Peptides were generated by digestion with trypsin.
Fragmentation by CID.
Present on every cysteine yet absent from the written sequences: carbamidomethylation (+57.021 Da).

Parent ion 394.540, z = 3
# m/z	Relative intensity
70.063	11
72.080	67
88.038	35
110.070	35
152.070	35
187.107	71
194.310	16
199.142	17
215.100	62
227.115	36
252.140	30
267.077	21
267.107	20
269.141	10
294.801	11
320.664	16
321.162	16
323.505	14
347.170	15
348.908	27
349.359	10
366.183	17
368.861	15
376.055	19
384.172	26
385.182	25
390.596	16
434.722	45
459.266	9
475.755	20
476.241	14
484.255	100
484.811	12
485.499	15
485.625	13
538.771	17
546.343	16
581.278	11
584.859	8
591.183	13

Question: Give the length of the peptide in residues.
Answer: Residue count: 10.

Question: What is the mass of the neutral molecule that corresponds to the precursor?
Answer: 1180.598 Da, found by subtracting 1.00728 from the m/z and multiplying the difference by 3.

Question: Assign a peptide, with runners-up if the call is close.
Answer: DVVVEHN[+0.9840]GRR [highly likely, 95%]

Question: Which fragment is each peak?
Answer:
y4++ 252.140
y5++ 320.664
y6++ 385.182
y7++ 434.722
y8++ 484.255
b2 215.100
a1 88.038
a2 187.107
int(VV) 199.142
int(EH) 267.107
immonium V 72.080
immonium H 110.070

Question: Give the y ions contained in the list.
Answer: y4, y5, y6, y7 and y8.